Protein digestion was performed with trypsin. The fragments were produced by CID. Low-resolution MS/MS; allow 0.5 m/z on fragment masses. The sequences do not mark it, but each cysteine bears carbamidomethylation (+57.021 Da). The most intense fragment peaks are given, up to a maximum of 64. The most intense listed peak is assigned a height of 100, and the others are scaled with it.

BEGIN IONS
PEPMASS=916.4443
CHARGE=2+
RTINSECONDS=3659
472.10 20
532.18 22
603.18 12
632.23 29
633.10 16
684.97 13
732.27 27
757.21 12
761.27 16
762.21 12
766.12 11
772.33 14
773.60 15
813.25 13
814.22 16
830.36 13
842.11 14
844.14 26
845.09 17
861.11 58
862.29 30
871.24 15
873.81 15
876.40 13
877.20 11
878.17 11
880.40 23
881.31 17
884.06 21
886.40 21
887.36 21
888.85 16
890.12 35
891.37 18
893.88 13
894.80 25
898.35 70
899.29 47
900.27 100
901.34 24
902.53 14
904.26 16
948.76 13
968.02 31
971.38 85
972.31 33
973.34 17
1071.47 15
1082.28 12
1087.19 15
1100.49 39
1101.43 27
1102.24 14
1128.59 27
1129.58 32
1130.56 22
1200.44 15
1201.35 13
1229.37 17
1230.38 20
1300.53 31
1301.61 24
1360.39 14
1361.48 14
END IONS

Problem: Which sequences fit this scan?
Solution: GVEFVAEEPLECPLDK
How sure: very high

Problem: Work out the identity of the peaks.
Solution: 472.10 y4 | 632.23 y5 | 761.27 y6 | 971.38 y8 | 1100.49 y9 | 1229.37 y10 | 1300.53 y11 | 532.18 b5 | 603.18 b6 | 732.27 b7 | 1071.47 b10 | 1200.44 b11 | 633.10 y5 M+1 | 972.31 y8 M+1 | 1101.43 y9 M+1 | 1201.35 b11 M+1 | 1301.61 y11 M+1

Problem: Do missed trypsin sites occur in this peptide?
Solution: Missed sites: 0.

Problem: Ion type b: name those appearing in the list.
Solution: b5, b6, b7, b10 and b11.

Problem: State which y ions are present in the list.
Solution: y4, y5, y6, y8, y9, y10 and y11.